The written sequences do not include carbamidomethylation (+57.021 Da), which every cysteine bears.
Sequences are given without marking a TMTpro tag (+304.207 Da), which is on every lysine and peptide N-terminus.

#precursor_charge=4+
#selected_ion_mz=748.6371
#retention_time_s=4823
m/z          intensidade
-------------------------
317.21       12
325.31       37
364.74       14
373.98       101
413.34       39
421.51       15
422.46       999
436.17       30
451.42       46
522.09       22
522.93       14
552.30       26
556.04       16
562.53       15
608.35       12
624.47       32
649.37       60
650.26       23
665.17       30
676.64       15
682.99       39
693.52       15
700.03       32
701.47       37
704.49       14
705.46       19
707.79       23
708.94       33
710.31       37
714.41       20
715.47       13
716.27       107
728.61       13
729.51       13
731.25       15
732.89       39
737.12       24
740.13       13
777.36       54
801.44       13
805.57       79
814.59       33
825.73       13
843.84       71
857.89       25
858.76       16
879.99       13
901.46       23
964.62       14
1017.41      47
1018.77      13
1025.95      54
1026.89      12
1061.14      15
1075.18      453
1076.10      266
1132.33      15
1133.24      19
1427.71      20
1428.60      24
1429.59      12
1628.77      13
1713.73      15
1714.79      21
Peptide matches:
1) MPDEPEEPVVTVSS[Phospho]PAVPPPTK [high]
Mods: phosphorylation on S14; Chemical formula: C118[13C]14H214N25[15N]4O44PS; Error: -0.5 ppm; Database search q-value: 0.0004; Source protein: Bromodomain-containing protein 4 (Brd4, Q9ESU6); Protein's organism: Mus musculus; Neutral mass: 2990.519 Da
Annotated peaks: y3 2+ (325.31), y4 2+ (373.98), y5 2+ (422.46), b1 (436.17), y1 (451.42), y2 (552.30), y3 (649.37), y3 isotope (650.26), y10 2+ (682.99), y11 2+ (732.89), b4 (777.36), b12-H2O 2+ (805.57), b12 2+ (814.59), b13 2+ (857.89), b17 2+ (1075.18), b10 (1427.71), b13 (1714.79)

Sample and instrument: Biological source: Mus musculus. The study asks which genetic factors drive protein phosphorylation across genetically diverse mice. Heart, kidney and liver from one male and one female mouse of each of 58 Collaborative Cross strains were profiled for proteins, phosphopeptides and transcripts. Phosphorylation QTL were mapped and mediation analysis identified kinases and other regulators. Each run is a TMT multiplex of many mice. Conditions of this sample: strain: Collaborative Cross strains (mixed in multiplex); material: kidney; treatment: fasted 6 hours; extract: Fe-NTA phosphopeptide enrichment; multiplexed samples: male and female mice of 58 Collaborative Cross strains plus pooled reference. enzyme=trypsin. Frag. method: CID. Fragments were measured at unit resolution, so match them within 0.5 m/z.